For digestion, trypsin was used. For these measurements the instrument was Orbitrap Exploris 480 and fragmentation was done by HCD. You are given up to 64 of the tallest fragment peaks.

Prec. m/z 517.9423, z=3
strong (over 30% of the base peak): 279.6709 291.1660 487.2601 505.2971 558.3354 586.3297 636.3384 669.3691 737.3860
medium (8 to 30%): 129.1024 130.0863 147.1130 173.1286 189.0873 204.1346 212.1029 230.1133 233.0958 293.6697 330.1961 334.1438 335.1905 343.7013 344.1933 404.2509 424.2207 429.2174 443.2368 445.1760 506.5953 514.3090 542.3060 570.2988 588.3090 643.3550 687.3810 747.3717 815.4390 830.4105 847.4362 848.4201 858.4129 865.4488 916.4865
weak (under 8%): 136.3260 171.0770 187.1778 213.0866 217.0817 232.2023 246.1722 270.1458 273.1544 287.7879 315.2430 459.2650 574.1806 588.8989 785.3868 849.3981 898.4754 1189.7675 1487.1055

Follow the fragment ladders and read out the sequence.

Neutral mass 1550.805 Da (precursor m/z 517.9423, 3+).

With water plus a proton (19.018) as the starting point, the y ladder from the C-terminus reads:
y1 147.1130: +128.0952 = K
y2 204.1346: +57.0216 = G
y3 291.1660: +87.0314 = S
y4 404.2509: +113.0849 = L/I
y5 505.2971: +101.0462 = T
y6 636.3384: +131.0413 = M
y7 737.3860: +101.0476 = T
y8 865.4488: +128.0628 = Q
The gap from the last y ion to the whole peptide (MH+) is 686.36, which corresponds to a stretch of undetermined residues

b ladder (N-terminus first), start = proton (1.007):
b 487.2601: +486.2528 = a stretch of undetermined residues
b 586.3297: +99.0696 = V
b 687.3810: +101.0513 = T
b 815.4390: +128.0580 = Q
b 916.4865: +101.0475 = T

Putting the steps together: [486.2528]VTQTMTLSGK. This is not a full sequence. L is written for L/I.

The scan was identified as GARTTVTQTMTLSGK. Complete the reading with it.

- GARTT: calculated 486.255, observed 486.2528
The peptide's calculated mass is 1550.809 Da.

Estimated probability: 0.99
Peaks accounted for: y1-H2O at 129.1024, y1-NH3 at 130.0863, y1 at 147.1130, y2 at 204.1346, int(TQ-H2O) at 212.1029, int(TQ) at 230.1133, int(TM) at 233.0958, y3-H2O at 273.1544, y3 at 291.1660, b6 2+ at 293.6697, int(TMT) at 334.1438, b7-H2O 2+ at 335.1905, b7 2+ at 344.1933, y4 at 404.2509, y8-H2O 2+ at 424.2207, a5 at 459.2650, b5 at 487.2601, y5 at 505.2971, a6 at 558.3354, b6 at 586.3297, y6 at 636.3384, b7-H2O at 669.3691, b7 at 687.3810, y7 at 737.3860, b8 at 815.4390, y8-H2O at 847.4362, y8-NH3 at 848.4201, y8 at 865.4488, b9-H2O at 898.4754, b9 at 916.4865